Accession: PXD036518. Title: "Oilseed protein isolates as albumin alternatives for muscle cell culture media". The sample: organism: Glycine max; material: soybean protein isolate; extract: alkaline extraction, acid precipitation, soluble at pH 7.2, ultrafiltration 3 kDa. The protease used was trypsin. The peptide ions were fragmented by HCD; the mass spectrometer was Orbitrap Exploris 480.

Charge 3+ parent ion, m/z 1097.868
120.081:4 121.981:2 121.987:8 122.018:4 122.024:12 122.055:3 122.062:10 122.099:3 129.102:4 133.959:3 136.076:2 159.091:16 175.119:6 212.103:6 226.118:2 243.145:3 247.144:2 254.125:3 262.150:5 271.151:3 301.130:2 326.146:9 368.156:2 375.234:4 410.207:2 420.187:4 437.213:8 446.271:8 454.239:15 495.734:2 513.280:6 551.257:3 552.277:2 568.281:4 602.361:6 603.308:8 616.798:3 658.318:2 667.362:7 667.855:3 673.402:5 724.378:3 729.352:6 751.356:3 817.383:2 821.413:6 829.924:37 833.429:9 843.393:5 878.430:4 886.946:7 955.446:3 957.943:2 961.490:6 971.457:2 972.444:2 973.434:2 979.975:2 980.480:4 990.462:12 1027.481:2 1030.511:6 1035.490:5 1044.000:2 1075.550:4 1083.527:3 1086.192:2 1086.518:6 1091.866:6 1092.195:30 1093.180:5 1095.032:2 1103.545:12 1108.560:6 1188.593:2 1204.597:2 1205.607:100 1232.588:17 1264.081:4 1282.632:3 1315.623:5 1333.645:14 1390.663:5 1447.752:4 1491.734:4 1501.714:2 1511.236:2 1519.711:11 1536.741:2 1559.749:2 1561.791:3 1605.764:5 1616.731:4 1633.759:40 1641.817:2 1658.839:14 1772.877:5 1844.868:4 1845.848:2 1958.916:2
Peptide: NRIESEGGFIETWNPNNKPFQC[Carbamidomethyl]AGVALSR (prob. 99%)
Mods: carbamidomethylation on C22; Formula: C143H219N43O45S; Matched intensity: 82%; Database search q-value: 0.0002; Precursor neutral mass: 3290.582 Da
Marked peaks:
imm F: 120.08
imm W: 159.09
y1: 175.12
int(NP): 212.10
int(NK): 243.15
b2-NH3: 254.13
y2: 262.15
b2: 271.15
int(WN): 301.13
int(NPN): 326.15
y3: 375.23
y4: 446.27
int(PNNK): 454.24
b9(2+): 495.73
b4: 513.28
b10(2+): 552.28
y6: 602.36
y11(2+): 603.31
b11(2+): 616.80
b12-H2O(2+): 658.32
y12(2+): 667.36
y7: 673.40
y13(2+): 724.38
b6: 729.35
b13-H2O(2+): 751.36
b14(2+): 817.38
y15-NH3(2+): 821.41
y15(2+): 829.92
y8: 833.43
b8: 843.39
y16-NH3(2+): 878.43
y16(2+): 886.95
y9: 961.49
b9-H2O: 972.44
b9-NH3: 973.43
y17(2+): 979.98
y17(2+) M+1: 980.48
b9: 990.46
y18(2+): 1030.51
b18-NH3(2+): 1035.49
b18(2+): 1044.00
a10: 1075.55
b19-H2O(2+): 1083.53
b10-NH3: 1086.52
prec-H2O(3+): 1091.87
prec-NH3(3+): 1092.20
y19(2+): 1095.03
b10: 1103.55
y10: 1108.56
y11-NH3: 1188.59
a11: 1204.60
y11: 1205.61
b11: 1232.59
b12-H2O: 1315.62
b12: 1333.65
y13: 1447.75
b13-H2O: 1501.71
y27(2+): 1511.24
b13: 1519.71
y14: 1561.79
a14: 1605.76
b14-NH3: 1616.73
b14: 1633.76
y15-NH3: 1641.82
y15: 1658.84
y16: 1772.88
b16: 1844.87
b17: 1958.92